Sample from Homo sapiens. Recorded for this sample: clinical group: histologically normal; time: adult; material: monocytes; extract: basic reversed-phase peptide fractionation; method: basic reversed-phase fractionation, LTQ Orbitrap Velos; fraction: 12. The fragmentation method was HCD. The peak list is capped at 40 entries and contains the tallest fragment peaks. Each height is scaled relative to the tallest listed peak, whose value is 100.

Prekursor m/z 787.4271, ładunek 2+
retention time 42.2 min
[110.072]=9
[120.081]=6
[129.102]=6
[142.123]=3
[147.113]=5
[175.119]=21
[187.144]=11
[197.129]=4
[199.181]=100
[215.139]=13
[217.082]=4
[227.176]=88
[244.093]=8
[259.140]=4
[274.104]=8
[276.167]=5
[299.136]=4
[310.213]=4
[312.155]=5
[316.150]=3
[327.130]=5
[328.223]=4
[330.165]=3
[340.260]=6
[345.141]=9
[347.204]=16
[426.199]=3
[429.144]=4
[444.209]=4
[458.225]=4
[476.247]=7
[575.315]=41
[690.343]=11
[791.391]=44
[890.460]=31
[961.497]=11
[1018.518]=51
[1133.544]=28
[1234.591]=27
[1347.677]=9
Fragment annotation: y1 = 175.119; y2 = 276.167; y3 = 347.204; y4 = 476.247; y5 = 575.315; y6 = 690.343; y7 = 791.391; y8 = 890.460; y9 = 961.497; y10 = 1018.518; y11 = 1133.544; y12 = 1234.591; y13 = 1347.677; b2 = 227.176; b3 = 340.260; y2-NH3 = 259.140; a2 = 199.181; int LT-CO = 187.144; int LT-H2O = 197.129; int LT = 215.139; int TD = 217.082; int DGA = 244.093; int TDG = 274.104; int LLT-H2O = 310.213; int LTD-H2O = 312.155; int VTD = 316.150; int LLT = 328.223; int LTD = 330.165; int TDGA = 345.141
Suggested sequence: LLLTDGAVTDVEATR
Chance of being right: 99%
Formula: C67H116N18O25; Calculated monoisotopic mass: 1572.8359 Da; Precursor mass error: +2.4 ppm; Intensity explained: 92%; Cleavages seen: 13 of 14; Protein match: Copine-1 (CPNE1, Q99829); Taxon: Homo sapiens; Residues the ladder does not order: none